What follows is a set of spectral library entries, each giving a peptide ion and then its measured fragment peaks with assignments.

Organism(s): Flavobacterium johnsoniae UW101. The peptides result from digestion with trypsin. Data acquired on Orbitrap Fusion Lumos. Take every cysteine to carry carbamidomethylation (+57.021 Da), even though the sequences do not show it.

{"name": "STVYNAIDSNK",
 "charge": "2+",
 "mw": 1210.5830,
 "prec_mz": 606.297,
 "peak_list": [[116.07, 10], [129.10, 26, "y1-H2O"], [129.80, 6], [136.08, 29, "Imm-Y"], [143.08, 15], [147.11, 18, "y1"], [161.09, 24, "a2"], [171.08, 27, "b2-H2O"], [184.60, 7], [186.09, 12, "int. NA"], [189.09, 24, "b2"], [201.12, 8, "int. TV"], [235.14, 19, "int. VY-CO"], [261.16, 8, "y2"], [263.14, 9, "int. VY"], [270.14, 70, "b3-H2O"], [278.11, 11, "int. YN"], [288.16, 8, "b3"], [348.19, 23, "y3"], [349.15, 10, "int. YNA"], [367.17, 9], [463.21, 31, "y4"], [571.20, 8], [576.30, 21, "y5"], [596.81, 8], [647.34, 40, "y6"], [710.17, 7], [761.38, 58, "y7"], [895.56, 7], [907.42, 14, "y8-NH3"], [924.44, 100, "y8"], [1017.45, 8], [1023.51, 32, "y9"], [1059.88, 9]]}
Chance of being right: 0.99